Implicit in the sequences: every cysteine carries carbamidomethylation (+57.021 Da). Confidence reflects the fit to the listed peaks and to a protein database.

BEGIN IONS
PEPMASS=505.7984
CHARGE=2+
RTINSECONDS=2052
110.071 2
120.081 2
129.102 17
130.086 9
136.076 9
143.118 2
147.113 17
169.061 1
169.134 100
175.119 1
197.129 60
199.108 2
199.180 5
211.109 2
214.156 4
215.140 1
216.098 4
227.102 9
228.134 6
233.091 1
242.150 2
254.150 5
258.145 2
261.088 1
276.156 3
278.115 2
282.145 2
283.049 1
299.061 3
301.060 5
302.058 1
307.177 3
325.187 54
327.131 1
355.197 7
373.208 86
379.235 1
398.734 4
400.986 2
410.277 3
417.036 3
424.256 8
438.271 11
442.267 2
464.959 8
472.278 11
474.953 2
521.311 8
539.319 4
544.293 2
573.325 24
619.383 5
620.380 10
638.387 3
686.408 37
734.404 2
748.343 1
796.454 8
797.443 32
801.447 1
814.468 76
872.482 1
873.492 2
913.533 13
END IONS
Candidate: PVQITVPEK (confidence 0.99)
Formula: C46H79N11O14; Matched intensity: 88%; From protein: Disintegrin and metalloproteinase domain-containing protein 2 (ADAM2, Q99965); Observed mass: 1009.582 Da; Order not shown by the fragments: none
Fragment ions: y1-H2O+ 129.102, y1-NH3+ 130.086, y1+ 147.113, a2+ 169.134, b2+ 197.129, internal PE-CO 199.108, internal QI-CO 214.156, internal IT 215.140, internal PE 227.102, internal VQ 228.134, internal QI 242.150, y2-H2O+ 258.145, y2+ 276.156, b3-H2O+ 307.177, b3+ 325.187, y3-H2O+ 355.197, y3+ 373.208, y7-H2O++ 398.734, a4+ 410.277, b4+ 438.271, internal VQIT 442.267, y4+ 472.278, b5-H2O+ 521.311, b5+ 539.319, y5+ 573.325, b6-H2O+ 620.380, b6+ 638.387, y6+ 686.408, y7-H2O+ 796.454, y7-NH3+ 797.443, y7+ 814.468, y8+ 913.533

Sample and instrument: Taxon: Homo sapiens. MS2 fragmentation method: HCD.